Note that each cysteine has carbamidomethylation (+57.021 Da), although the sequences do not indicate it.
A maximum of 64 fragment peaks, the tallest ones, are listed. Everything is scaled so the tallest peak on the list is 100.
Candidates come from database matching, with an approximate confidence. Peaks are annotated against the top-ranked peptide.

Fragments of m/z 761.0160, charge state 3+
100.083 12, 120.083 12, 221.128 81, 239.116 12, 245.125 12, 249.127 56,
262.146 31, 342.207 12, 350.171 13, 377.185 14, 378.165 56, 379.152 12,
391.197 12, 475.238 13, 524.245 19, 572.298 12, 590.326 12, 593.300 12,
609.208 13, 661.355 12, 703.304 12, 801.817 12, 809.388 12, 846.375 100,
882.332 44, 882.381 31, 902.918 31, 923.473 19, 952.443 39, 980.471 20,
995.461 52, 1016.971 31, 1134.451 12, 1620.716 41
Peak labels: immonium F at 120.083, a2+ at 221.128, internal TH at 239.116, y2-NH3+ at 245.125, b2+ at 249.127, y2+ at 262.146, internal EVL at 342.207, a3+ at 350.171, y3+ at 377.185, b3+ at 378.165, y4+ at 524.245, b5-H2O+ at 572.298, b5+ at 590.326, b6+ at 661.355, y13++ at 703.304, y16++ at 846.375, y8+ at 882.381, y17++ at 902.918, y18++ at 952.443, y9+ at 995.461, y19++ at 1016.971, y15+ at 1620.716
Top hit: TFEVLATNGDTHLGGEDFDSR (near certain, 99%)
PTMs: none
Molecular formula: C97H145N27O37
Monoisotopic mass: 2280.0295 Da
Mass error: -1.4 ppm
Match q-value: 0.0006
Protein match: Chaperone protein DnaK (dnaK, P0A6Z0)
Protein's organism: Escherichia coli
Measured neutral mass: 2280.026 Da

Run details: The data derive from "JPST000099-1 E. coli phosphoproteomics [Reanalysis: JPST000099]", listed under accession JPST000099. The sample was sourced from Escherichia coli. The sample: extract: phosphopeptide enrichment. The proteins were cleaved with trypsin. Acquisition instrument: TripleTOF 5600.